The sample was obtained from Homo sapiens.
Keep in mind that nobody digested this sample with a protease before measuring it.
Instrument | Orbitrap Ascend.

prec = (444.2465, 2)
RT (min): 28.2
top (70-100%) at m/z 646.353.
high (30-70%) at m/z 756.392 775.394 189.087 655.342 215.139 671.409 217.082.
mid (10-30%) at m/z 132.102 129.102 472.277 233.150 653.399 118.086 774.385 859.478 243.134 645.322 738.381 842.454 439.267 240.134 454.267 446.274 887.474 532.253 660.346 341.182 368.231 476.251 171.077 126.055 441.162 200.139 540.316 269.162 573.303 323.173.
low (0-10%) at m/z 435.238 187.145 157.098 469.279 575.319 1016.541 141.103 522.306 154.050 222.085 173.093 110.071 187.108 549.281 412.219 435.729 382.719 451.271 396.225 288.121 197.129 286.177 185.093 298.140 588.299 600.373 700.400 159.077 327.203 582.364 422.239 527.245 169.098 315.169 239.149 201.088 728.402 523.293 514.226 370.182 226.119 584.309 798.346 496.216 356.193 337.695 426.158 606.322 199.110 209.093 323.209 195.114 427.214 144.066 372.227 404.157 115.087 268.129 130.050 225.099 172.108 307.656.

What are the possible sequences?
1) SEAKPAATI, 99%

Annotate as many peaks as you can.
| m/z | ion |
|---|---|
| 132.102 | y(1) |
| 189.087 | a(2) |
| 215.139 | y(2)-H2O |
| 217.082 | b(2) |
| 233.150 | y(2) |
| 240.134 | internal PAA |
| 286.177 | y(3)-H2O |
| 288.121 | b(3) |
| 327.203 | y(7)-H2O^2 |
| 341.182 | internal PAAT |
| 368.231 | internal AKPA |
| 370.182 | b(8)-NH3^2 |
| 435.238 | parent-H2O^2 |
| 435.729 | parent-NH3^2 |
| 454.267 | y(5)-H2O |
| 472.277 | y(5) |
| 582.364 | y(6)-H2O |
| 584.309 | b(6) |
| 600.373 | y(6) |
| 653.399 | y(7)-H2O |
| 655.342 | b(7) |
| 671.409 | y(7) |
| 738.381 | b(8)-H2O |
| 756.392 | b(8) |